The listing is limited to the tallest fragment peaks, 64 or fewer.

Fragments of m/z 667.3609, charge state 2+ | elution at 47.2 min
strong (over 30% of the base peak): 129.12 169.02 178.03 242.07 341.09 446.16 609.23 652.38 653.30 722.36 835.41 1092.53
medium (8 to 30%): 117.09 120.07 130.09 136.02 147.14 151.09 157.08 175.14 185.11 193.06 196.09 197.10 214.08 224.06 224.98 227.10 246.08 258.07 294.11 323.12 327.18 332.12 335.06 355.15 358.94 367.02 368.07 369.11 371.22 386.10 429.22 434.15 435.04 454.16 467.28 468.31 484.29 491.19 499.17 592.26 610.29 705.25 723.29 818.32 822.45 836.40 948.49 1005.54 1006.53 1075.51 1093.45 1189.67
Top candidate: (cam)-SPSGLLLYNGQK
Estimated probability: 65%
Competing matches: other 35%
Neutral mass: 1332.707 Da
Interpreted peaks:
835.41  y7
1092.53  y10
722.36  y6
609.23  y5
446.16  y4
242.07  b2
129.12  y1-H2O
332.12  y3
117.09  a1
1005.54  y9
136.02  Imm-Y
836.40  y7 iso1
1093.45  y10 iso1
499.17  b5
258.07  y2-NH3
386.10  b4
723.29  y6 iso1
214.08  a2
224.06  b2-H2O
147.14  y1
948.49  y8
1006.53  y9 iso1
368.07  b4-H2O
610.29  y5 iso1
705.25  y6-NH3
1189.67  y11
1075.51  y10-NH3

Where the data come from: Cleaved with trypsin. Fragmentation mode: HCD. Fragment masses are of low resolution, good to about 0.5 m/z.